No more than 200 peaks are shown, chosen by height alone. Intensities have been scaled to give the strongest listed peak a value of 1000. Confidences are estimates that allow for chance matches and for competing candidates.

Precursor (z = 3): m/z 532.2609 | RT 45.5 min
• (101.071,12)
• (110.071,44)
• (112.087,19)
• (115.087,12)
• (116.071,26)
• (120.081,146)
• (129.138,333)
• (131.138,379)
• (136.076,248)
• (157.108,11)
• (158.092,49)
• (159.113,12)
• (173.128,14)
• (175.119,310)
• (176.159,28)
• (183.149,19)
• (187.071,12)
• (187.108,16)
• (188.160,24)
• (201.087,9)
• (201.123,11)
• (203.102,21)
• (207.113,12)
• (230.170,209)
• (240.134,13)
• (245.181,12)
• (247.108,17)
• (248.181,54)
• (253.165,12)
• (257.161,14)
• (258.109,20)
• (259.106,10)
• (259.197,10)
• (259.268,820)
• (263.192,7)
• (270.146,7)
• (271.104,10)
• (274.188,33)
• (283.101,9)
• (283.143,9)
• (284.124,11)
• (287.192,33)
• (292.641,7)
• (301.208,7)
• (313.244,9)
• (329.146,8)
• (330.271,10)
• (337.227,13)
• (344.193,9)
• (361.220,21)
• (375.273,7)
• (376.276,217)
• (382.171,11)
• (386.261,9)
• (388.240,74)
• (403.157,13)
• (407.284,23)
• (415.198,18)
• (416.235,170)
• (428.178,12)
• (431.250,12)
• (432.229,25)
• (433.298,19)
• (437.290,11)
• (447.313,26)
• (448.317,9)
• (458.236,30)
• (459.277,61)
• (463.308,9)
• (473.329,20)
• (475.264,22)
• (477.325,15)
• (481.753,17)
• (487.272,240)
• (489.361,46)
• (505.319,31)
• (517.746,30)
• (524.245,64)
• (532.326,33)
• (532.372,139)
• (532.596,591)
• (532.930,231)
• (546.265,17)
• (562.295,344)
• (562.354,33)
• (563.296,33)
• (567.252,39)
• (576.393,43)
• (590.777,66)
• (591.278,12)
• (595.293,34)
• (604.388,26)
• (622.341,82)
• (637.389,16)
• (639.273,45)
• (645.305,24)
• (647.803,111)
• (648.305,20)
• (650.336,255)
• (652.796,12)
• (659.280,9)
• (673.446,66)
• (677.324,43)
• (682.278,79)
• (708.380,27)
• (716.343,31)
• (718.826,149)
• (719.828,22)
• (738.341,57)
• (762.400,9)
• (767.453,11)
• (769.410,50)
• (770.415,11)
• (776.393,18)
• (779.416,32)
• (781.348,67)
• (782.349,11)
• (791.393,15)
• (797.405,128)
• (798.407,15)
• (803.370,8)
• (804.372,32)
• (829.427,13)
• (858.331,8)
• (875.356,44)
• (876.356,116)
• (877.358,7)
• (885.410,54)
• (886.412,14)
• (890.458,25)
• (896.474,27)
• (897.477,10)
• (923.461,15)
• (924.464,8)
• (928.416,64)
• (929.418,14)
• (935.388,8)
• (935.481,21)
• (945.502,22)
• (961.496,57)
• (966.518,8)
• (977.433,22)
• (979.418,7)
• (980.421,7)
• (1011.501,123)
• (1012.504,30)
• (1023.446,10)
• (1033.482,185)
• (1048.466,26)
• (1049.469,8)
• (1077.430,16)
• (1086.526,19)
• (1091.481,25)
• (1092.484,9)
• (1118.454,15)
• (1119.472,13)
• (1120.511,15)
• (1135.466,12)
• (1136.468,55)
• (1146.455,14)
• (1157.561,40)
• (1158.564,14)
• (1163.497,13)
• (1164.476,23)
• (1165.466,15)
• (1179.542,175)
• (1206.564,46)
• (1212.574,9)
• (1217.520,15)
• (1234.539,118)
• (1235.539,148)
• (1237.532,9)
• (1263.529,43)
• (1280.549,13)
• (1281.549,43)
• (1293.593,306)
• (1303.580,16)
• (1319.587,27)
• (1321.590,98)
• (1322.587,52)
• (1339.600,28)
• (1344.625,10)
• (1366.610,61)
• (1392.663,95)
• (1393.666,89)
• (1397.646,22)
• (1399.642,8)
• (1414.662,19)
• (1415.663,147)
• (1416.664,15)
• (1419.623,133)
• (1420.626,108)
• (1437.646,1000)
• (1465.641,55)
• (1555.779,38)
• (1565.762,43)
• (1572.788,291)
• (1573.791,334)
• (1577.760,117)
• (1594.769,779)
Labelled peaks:
- 175.119: y1 +R
- 274.188: y2 +V
- 361.220: y3 +S
- 475.264: y4 +N
- 562.295: y5 +S
- 1179.542: y10
- 287.192: b1 +(tmt)-G
- 416.235: b2 +E
- 487.272: b3 +A
- 650.336: b4 +Y
- 797.405: b5 +F
- 896.474: b6 +V
- 1033.482: b7 +D(na)
- 1120.511: b8 +S
- 1321.590: b10 +NS
- 157.108: y1-H2O
- 158.092: y1-NH3
- 257.161: y2-NH3
- 344.193: y3-NH3
- 458.236: y4-NH3
- 682.278: y6-NH3
- 781.348: y7-NH3
- 928.416: y8-NH3
- 1091.481: y9-NH3
- 1303.580: b10-H2O
- 259.197: a1
- 388.240: a2
- 459.277: a3
- 622.341: a4
- 769.410: a5
- 1293.593: a10
- 1594.769: p
- 112.087: imm. R-NH3
- 120.081: imm. F
- 136.076: imm. Y
- 230.170: intact tag
- 129.138: tag reporter
- 131.138: tag reporter
- 563.296: y5 isotope
- 770.415: a5 isotope
- 782.349: y7-NH3 isotope
- 798.407: b5 isotope
- 897.477: b6 isotope
- 929.418: y8-NH3 isotope
- 1092.484: y9-NH3 isotope
- 1322.587: b10 isotope
Rank 1: (tmt)-GEAYFVDSNSVR plus a sodium ion in place of a proton (+21.982 Da), site not determined
Est. probability: 0.90
Source protein: Dihydrolipoyl dehydrogenase (pdhD, P21880)
Protein's organism: Bacillus subtilis
Neutral mass: 1593.761 Da

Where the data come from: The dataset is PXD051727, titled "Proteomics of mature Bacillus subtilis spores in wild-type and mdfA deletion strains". The sample analysed here came from Bacillus subtilis PY79. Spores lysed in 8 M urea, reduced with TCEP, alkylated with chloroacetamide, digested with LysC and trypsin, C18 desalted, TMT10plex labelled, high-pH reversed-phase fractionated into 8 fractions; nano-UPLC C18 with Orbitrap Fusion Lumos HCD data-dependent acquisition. Recorded for this sample: strain: PY79; material: mature spores; extract: high pH reversed-phase peptide fraction; fraction: 2. Enzyme used for proteolysis: trypsin.